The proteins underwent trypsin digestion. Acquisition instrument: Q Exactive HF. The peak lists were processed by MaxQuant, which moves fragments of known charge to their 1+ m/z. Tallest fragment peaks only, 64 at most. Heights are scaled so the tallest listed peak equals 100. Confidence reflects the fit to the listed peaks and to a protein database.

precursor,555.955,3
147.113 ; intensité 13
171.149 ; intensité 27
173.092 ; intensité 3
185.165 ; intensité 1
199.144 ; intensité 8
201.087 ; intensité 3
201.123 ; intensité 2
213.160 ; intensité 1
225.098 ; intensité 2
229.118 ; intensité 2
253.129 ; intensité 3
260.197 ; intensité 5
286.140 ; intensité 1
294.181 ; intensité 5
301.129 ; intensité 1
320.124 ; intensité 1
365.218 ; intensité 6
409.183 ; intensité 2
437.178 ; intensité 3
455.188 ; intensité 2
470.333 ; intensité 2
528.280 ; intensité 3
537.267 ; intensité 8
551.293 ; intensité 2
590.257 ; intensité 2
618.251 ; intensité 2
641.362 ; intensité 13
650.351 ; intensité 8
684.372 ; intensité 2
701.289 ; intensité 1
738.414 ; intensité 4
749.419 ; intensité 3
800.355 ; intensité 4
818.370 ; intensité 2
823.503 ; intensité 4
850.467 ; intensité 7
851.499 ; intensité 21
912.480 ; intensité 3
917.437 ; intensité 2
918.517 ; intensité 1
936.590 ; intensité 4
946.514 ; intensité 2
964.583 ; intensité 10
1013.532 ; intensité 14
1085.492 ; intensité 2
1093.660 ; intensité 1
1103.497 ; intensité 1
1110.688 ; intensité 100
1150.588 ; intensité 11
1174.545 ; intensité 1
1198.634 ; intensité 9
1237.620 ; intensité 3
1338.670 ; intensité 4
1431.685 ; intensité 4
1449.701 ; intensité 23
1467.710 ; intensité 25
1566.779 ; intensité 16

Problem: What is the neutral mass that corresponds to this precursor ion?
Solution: 1664.843 Da, calculated as (m/z − 1.00728) × 3.

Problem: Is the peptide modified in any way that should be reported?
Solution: No, nothing to report.

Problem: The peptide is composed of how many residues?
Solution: The peptide has 15 residues.

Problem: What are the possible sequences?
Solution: VVETSHYTVLGDAFK
Probability correct: 99%

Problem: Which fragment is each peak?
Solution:
* 147.113 = y1
* 171.149 = a2
* 185.165 = int VL-CO
* 199.144 = b2
* 201.123 = int TV
* 213.160 = int VL
* 225.098 = int SH
* 229.118 = int VE
* 286.140 = int LGD
* 294.181 = y2
* 301.129 = int HY
* 365.218 = y3
* 455.188 = int ETSH
* 537.267 = y5
* 650.351 = y6
* 749.419 = y7
* 850.467 = y8
* 917.437 = b8
* 1013.532 = y9
* 1150.588 = y10
* 1237.620 = y11
* 1338.670 = y12
* 1449.701 = y13-H2O
* 1467.710 = y13
* 1566.779 = y14

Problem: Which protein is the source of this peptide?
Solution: Antiviral innate immune response receptor RIG-I (Rigi, Q6Q899), residues 826 to 840.

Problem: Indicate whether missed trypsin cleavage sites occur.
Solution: Missed sites: 0.